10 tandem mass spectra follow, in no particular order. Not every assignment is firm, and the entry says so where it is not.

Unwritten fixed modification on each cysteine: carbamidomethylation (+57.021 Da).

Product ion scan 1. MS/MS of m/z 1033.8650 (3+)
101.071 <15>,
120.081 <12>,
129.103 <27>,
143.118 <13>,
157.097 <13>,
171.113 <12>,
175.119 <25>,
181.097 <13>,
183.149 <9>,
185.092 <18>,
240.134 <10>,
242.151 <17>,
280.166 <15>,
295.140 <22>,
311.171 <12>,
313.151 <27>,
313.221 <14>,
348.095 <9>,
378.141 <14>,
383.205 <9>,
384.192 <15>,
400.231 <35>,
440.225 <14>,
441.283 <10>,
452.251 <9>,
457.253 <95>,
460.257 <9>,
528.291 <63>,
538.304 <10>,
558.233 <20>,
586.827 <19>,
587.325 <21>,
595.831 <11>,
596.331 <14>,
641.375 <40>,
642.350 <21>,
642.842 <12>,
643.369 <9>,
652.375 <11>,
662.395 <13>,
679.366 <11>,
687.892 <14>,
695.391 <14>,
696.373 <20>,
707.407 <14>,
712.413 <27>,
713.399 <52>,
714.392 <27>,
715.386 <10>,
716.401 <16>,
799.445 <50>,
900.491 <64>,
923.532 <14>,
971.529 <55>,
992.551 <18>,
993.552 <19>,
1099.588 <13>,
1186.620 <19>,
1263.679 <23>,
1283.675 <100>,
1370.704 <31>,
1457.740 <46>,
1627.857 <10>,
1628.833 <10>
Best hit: KAIQNGTPLS[+79.9663]PTLAGISSPSQATSALAGPGAR - 90%; else KAIQNGTPLSPT[+79.9663]LAGISSPSQATSALAGPGAR - 10%
The doubt is over which residue is modified.
Interpreted peaks under the best match: 175.119 is y1, 400.231 is y4, 457.253 is y5, 528.291 is y6, 641.375 is y7, 712.413 is y8, 799.445 is y9, 900.491 is y10, 971.529 is y11, 1099.588 is y12, 1186.620 is y13, 1283.675 is y14, 1370.704 is y15, 1457.740 is y16, 1627.857 is y18, 313.221 is b3, 441.283 is b4, 713.399 is b7, 923.532 is b9, 383.205 is y4-NH3, 440.225 is y5-NH3, 538.304 is b5-NH3, 695.391 is b7-H2O, 696.373 is b7-NH3, 992.551 is b10-H3PO4, 595.831 is b12-H3PO4²⁺, 652.375 is b13-H3PO4²⁺, 687.892 is b14-H3PO4²⁺, 716.401 is b15-H3PO4²⁺, 143.118 is internal GI-CO, 157.097 is internal SP-CO, 171.113 is internal GI, 185.092 is internal SP, 242.151 is internal IQ, 295.140 is internal PSQ-H2O, 313.151 is internal PSQ, 378.141 is internal PLS[+79.9663], 384.192 is internal PSQA, 101.071 is imm(Q), 596.331 is b12-H3PO4²⁺ 13C, 993.552 is b10-H3PO4 13C

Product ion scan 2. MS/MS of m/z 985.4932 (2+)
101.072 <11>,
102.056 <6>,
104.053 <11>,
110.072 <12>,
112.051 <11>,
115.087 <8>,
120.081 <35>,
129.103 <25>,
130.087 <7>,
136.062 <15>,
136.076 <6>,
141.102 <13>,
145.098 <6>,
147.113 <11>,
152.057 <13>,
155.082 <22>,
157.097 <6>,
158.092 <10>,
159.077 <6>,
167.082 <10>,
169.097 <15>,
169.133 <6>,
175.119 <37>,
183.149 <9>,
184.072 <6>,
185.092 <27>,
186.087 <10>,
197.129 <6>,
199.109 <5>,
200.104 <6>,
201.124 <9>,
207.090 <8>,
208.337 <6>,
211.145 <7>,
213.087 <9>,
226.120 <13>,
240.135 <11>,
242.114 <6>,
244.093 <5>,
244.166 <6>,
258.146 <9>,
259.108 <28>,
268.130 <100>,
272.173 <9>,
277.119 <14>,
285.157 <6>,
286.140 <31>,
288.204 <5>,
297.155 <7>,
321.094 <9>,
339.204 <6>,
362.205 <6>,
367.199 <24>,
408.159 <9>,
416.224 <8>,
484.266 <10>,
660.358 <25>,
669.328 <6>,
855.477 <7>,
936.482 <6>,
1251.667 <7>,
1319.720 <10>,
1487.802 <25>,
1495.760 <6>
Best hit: [+42.0106]-AATVPAPSLSFS[+79.9663]RPTFAK - 30%; else [+42.0106]-AATVPAPS[+79.9663]LSFSRPTFAK - 25%; else [+42.0106]-AATVPAPSLS[+79.9663]FSRPTFAK - 20%; else [+42.0106]-AATVPAPSLSFSRPT[+79.9663]FAK - 15%
The doubt is over which residue is modified.
Interpreted peaks under the best match: 147.113 is y1, 185.092 is b2, 286.140 is b3, 129.103 is y1-H2O, 130.087 is y1-NH3, 201.124 is y2-NH3, 1319.720 is y12-H3PO4, 660.358 is y12-H3PO4²⁺, 1487.802 is y14-H3PO4, 167.082 is b2-H2O, 268.130 is b3-H2O, 367.199 is b4-H2O, 157.097 is a2, 258.146 is a3, 120.081 is imm(F)

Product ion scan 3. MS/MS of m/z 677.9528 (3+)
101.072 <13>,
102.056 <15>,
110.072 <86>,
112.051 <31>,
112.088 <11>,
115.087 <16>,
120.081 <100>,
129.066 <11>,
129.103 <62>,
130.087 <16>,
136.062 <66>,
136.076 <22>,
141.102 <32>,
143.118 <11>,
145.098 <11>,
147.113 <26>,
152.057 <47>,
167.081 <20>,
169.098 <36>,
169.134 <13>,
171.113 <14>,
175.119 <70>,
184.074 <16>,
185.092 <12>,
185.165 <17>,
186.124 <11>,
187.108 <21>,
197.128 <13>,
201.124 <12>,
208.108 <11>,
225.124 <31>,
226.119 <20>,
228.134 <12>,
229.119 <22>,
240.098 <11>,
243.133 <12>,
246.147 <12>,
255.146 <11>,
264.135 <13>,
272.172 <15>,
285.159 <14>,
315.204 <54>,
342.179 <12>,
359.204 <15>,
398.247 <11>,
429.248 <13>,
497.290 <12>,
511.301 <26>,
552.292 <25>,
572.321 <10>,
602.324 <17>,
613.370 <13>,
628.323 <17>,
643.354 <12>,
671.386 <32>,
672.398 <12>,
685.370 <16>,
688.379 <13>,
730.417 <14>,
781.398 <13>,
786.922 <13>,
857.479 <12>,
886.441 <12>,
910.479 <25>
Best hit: [+42.0106]-SLFGS[+79.9663]S[+79.9663]PPNDGSAALNPAK - 40%; else [+42.0106]-SLFGSS[+79.9663]PPNDGS[+79.9663]AALNPAK - 35%; else [+42.0106]-SLFGS[+79.9663]SPPNDGS[+79.9663]AALNPAK - 10%
The doubt is over which residue is modified.
Interpreted peaks under the best match: 147.113 is y1, 315.204 is y3, 429.248 is y4, 613.370 is y6, 243.133 is b2, 129.103 is y1-H2O, 130.087 is y1-NH3, 201.124 is y2-NH3, 225.124 is b2-H2O, 102.056 is a1, 120.081 is imm(F)

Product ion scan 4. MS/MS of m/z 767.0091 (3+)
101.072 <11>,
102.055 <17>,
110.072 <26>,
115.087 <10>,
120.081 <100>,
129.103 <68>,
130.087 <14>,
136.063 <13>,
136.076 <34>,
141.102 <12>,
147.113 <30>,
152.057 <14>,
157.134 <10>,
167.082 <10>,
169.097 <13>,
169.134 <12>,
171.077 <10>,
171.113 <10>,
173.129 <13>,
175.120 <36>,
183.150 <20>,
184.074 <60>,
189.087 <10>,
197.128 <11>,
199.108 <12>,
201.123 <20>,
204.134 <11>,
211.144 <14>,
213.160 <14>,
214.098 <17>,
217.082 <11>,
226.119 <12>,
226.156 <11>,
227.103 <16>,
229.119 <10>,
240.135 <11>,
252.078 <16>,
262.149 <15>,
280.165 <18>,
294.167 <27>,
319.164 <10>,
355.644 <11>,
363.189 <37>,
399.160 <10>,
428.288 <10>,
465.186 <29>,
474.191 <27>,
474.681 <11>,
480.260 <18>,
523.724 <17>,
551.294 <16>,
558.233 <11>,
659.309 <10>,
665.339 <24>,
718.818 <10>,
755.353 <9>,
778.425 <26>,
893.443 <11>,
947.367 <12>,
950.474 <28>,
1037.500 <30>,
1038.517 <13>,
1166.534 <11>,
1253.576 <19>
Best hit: RHS[+79.9663]PSTSNVSESGDLNAGTFR - 90%
Interpreted peaks: 175.120 is y1, 480.260 is y4, 551.294 is y5, 665.339 is y6, 778.425 is y7, 893.443 is y8, 950.474 is y9, 1037.500 is y10, 1166.534 is y11, 1253.576 is y12, 294.167 is b2, 947.367 is b8, 474.191 is b8²⁺, 523.724 is b9²⁺, 363.189 is b3-H3PO4, 465.186 is b8-H2O²⁺, 558.233 is b10-H2O²⁺, 171.077 is internal ST-H2O, 189.087 is internal ST, 201.123 is internal DL-CO, 217.082 is internal SE, 229.119 is internal DL, 102.055 is imm(E), 110.072 is imm(H), 120.081 is imm(F)

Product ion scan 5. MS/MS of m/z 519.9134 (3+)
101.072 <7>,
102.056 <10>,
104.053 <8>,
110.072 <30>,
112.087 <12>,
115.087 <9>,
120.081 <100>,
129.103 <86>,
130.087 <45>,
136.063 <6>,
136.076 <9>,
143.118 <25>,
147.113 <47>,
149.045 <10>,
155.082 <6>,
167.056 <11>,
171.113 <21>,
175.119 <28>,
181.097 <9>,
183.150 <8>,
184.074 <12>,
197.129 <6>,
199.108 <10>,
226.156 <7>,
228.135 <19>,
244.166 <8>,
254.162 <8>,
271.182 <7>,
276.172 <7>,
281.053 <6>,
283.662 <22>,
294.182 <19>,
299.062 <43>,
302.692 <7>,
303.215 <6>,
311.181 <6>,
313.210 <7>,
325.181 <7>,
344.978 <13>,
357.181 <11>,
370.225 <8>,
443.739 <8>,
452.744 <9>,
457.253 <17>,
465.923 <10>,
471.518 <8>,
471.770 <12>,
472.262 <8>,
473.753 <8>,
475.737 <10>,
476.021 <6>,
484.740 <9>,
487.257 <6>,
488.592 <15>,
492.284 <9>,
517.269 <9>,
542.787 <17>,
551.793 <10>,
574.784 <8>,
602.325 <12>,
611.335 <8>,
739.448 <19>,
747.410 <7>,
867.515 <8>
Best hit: RRPSS[+79.9663]M[+15.9949]PGTPTFK - 50%; else RRPS[+79.9663]SM[+15.9949]PGTPTFK - 45%
The doubt is over which residue is modified.
Interpreted peaks under the best match: 147.113 is y1, 294.182 is y2, 492.284 is y4, 747.410 is y7, 313.210 is b2, 129.103 is y1-H2O, 130.087 is y1-NH3, 276.172 is y2-H2O, 283.662 is b5-H3PO4²⁺, 357.181 is b6-H3PO4²⁺, 484.740 is b9-H3PO4²⁺, 487.257 is p-H3PO4³⁺, 104.053 is imm(M), 112.087 is imm(R-NH3), 120.081 is imm(F)

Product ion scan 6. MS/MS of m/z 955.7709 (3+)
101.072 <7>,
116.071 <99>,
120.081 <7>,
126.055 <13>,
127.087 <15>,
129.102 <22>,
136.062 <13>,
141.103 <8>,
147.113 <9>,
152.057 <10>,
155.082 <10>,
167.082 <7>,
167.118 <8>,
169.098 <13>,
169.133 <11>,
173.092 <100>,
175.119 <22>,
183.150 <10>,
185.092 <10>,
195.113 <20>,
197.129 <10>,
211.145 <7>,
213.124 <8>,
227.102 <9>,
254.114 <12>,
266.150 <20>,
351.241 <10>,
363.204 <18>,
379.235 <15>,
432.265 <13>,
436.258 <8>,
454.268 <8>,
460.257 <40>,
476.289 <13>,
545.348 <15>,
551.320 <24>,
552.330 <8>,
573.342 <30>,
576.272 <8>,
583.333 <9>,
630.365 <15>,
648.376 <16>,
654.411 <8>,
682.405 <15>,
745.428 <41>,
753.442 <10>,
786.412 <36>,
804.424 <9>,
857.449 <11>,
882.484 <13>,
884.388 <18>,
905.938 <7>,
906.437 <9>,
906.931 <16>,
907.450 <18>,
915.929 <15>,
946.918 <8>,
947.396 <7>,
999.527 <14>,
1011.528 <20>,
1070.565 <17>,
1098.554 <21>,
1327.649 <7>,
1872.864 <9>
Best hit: RIQGQVAEESPEDS[+79.9663]GNDEVPPPPALGP - 85%; else RIQGQVAEES[+79.9663]PEDSGNDEVPPPPALGP - 5%
The doubt is over which residue is modified.
Interpreted peaks under the best match: 116.071 is y1, 173.092 is y2, 454.268 is y5, 551.320 is y6, 648.376 is y7, 745.428 is y8, 583.333 is b5, 682.405 is b6, 753.442 is b7, 882.484 is b8, 1011.528 is b9, 1098.554 is b10, 155.082 is y2-H2O, 1070.565 is y11-H2O, 127.087 is b2-NH3²⁺, 654.411 is a6, 266.150 is internal PPA, 363.204 is internal PPPA, 379.235 is internal PPAL, 436.258 is internal PPALG, 460.257 is internal PPPPA, 476.289 is internal PPPAL, 573.342 is internal PPPPAL, 101.072 is imm(Q)

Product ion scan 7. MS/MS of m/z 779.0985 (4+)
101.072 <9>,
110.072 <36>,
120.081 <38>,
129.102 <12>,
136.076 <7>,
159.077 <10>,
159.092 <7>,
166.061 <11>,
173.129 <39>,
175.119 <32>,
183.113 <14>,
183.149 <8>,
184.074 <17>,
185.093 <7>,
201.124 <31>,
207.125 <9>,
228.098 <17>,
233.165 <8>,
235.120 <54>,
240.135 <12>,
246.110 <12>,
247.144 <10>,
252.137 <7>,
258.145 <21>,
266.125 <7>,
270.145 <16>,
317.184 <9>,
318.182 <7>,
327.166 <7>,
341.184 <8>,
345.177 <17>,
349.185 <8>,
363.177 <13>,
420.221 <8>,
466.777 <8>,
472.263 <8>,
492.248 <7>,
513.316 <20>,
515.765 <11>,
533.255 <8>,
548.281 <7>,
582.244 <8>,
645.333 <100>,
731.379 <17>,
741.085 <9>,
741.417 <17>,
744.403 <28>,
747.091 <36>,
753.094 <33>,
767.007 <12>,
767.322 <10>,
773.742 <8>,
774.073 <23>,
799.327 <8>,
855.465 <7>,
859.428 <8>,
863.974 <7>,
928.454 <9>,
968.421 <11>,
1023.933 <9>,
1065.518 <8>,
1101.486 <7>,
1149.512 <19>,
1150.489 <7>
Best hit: ISSAVFLPHQGPEEAEEEHS[+79.9663]DVPGAASSR - 90%
Interpreted peaks: 175.119 is y1, 349.185 is y3, 420.221 is y4, 548.281 is y6, 645.333 is y7, 744.403 is y8, 859.428 is y9, 582.244 is y11²⁺, 799.327 is y22³⁺, 201.124 is b2, 928.454 is y10-H3PO4, 1065.518 is y11-H3PO4, 533.255 is y11-H3PO4²⁺, 968.421 is y19-H3PO4²⁺, 1149.512 is y22-H3PO4²⁺, 183.113 is b2-H2O, 270.145 is b3-H2O, 341.184 is b4-H2O, 173.129 is a2, 159.077 is internal SA, 207.125 is internal PH-CO, 228.098 is internal SSA-H2O, 235.120 is internal PH, 240.135 is internal SAV-H2O, 246.110 is internal SSA, 247.144 is internal VF, 258.145 is internal SAV, 266.125 is internal HQ, 318.182 is internal AVF, 345.177 is internal SSAV, 363.177 is internal PHQ, 101.072 is imm(Q), 110.072 is imm(H), 120.081 is imm(F)

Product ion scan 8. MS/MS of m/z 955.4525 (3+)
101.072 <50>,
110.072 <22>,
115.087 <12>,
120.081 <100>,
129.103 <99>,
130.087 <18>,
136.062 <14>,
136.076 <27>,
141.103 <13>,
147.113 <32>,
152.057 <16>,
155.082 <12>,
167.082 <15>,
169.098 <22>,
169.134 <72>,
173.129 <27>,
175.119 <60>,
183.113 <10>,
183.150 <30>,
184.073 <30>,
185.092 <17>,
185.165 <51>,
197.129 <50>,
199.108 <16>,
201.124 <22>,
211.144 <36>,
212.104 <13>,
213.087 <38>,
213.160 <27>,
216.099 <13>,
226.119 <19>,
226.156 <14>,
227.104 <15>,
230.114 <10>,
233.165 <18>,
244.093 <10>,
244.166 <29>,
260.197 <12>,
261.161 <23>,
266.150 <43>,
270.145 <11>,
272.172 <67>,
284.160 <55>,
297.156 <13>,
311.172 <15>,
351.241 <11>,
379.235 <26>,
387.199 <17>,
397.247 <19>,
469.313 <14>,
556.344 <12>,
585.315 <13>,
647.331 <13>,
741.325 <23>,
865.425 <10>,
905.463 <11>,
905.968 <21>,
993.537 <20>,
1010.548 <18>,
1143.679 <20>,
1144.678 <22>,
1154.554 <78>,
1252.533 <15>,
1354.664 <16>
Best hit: LVEDLEEENKLAFQDPES[+79.9663]AASPKPK - 65%; else LVEDLEEENKLAFQDPESAAS[+79.9663]PKPK - 25%
The doubt is over which residue is modified.
Interpreted peaks under the best match: 147.113 is y1, 244.166 is y2, 469.313 is y4, 556.344 is y5, 865.425 is y8, 213.160 is b2, 129.103 is y1-H2O, 130.087 is y1-NH3, 226.156 is y2-H2O, 993.537 is y10-H3PO4, 185.165 is a2, 212.104 is internal AAS-H2O, 230.114 is internal AAS, 101.072 is imm(Q), 120.081 is imm(F)

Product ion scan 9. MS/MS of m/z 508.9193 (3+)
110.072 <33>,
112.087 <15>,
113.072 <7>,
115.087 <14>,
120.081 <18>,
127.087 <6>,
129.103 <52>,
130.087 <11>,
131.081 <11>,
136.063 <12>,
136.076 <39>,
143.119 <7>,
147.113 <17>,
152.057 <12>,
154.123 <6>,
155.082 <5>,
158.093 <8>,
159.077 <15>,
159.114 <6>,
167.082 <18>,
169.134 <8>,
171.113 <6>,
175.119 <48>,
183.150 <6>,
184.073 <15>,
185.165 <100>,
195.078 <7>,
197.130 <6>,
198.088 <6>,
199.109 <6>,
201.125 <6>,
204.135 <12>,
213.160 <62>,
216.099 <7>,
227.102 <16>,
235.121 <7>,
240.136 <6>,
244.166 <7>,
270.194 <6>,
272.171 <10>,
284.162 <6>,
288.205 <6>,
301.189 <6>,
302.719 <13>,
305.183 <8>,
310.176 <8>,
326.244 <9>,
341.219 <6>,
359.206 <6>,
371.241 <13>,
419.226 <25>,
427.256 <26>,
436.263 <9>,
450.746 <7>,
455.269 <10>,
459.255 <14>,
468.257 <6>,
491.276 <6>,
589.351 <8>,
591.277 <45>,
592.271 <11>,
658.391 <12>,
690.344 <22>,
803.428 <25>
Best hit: RLSEDS[+79.9663]VSSLPVR - 50%; else RLS[+79.9663]EDSVSSLPVR - 35%
The doubt is over which residue is modified.
Interpreted peaks under the best match: 175.119 is y1, 371.241 is y3, 658.391 is y6, 270.194 is b2, 158.093 is y1-NH3, 127.087 is b2-NH3²⁺, 468.257 is b4-H2O, 235.121 is b4-NH3²⁺, 112.087 is imm(R-NH3)

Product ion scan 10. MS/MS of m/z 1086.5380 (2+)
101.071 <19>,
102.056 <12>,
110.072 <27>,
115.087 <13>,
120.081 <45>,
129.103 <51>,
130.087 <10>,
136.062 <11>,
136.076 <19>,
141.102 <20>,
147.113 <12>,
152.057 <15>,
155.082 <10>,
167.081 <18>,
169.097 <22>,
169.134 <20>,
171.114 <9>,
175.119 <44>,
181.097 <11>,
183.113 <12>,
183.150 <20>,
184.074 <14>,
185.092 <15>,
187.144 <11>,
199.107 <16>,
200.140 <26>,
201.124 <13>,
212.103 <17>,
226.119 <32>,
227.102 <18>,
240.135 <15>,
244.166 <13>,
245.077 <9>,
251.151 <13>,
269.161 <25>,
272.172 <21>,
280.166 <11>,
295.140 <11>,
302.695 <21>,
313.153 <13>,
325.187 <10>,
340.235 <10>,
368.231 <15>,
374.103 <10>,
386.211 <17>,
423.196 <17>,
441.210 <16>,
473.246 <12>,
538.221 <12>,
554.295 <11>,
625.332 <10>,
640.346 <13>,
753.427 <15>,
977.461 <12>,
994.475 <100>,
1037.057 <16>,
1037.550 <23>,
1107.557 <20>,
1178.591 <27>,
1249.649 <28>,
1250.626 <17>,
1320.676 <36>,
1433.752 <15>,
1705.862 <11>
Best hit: KAS[+79.9663]VGGSAIAAALPGFGYSPNR as its M+1 isotope - 90%
Interpreted peaks: 175.119 is y1, 386.211 is y3, 473.246 is y4, 994.475 is y9, 1107.557 is y10, 1178.591 is y11, 1249.649 is y12, 1320.676 is y13, 1433.752 is y14, 1705.862 is y18, 200.140 is b2, 977.461 is y9-NH3, 183.113 is b2-NH3, 269.161 is b3-H3PO4, 368.231 is b4-H3PO4, 640.346 is b8-H3PO4, 753.427 is b9-H3PO4, 1037.057 is p-H3PO4²⁺, 155.082 is internal PG, 167.081 is internal SP-H2O, 185.092 is internal SP, 212.103 is internal PN, 120.081 is imm(F), 136.076 is imm(Y), 1037.550 is p-H3PO4²⁺ 13C

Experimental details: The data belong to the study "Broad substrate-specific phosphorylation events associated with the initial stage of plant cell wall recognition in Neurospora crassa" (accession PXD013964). The sample is from Neurospora crassa. Digestion protease: trypsin. The instrument in this experiment was Q Exactive.